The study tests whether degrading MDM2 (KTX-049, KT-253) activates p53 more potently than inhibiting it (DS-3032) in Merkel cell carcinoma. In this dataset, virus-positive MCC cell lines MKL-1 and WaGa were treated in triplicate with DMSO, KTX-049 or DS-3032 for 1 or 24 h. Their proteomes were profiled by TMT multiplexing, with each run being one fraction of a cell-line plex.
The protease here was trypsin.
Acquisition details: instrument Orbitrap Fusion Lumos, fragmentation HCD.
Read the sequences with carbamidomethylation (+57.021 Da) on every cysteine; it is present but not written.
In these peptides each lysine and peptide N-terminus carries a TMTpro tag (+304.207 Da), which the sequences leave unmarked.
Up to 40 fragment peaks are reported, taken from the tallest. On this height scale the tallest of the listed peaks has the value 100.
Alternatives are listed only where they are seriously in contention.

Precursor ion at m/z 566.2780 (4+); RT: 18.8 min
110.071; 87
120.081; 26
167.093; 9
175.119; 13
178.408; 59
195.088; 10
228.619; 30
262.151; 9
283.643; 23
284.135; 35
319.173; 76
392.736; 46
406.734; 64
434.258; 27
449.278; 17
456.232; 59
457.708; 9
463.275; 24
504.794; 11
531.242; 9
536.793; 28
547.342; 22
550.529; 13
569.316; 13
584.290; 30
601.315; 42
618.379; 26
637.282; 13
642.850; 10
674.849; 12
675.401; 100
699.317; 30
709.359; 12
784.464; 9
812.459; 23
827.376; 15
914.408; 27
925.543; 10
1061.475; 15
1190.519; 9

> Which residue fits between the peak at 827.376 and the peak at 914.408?
Difference 87.032, in line with serine (S) (residue mass 87.032).

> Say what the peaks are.
675.401 b4
110.071 imm(H)
319.173 y3
406.734 b5++
456.232 y4
601.315 b8++
284.135 y5-NH3++
584.290 y5
699.317 y6
228.619 y4++
536.793 b7++
914.408 y8
434.258 b1
120.081 imm(F)
618.379 b3
463.275 b6++
812.459 b5
283.643 y5-H2O++
547.342 b2
827.376 y7
1061.475 y9
175.119 y1
709.359 b10-H2O++
674.849 b9++
925.543 b6
195.088 int. GH
784.464 a5
531.242 y9++
1190.519 y10
167.093 int. GH-CO
262.151 y2
457.708 y8++

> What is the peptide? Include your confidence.
EIAGHIM[Oxidation]EFSQDQHGSR
Certainty: high, 99%
Competing matches: none in contention

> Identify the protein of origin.
Pumilio homolog 1 (PUM1, Q14671), residues 848 to 864.

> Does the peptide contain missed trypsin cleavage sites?
There are none.

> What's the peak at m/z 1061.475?
The ion observed at m/z 1061.475 is y9. It represents the last 9 residues (FSQDQHGSR), charge 1+.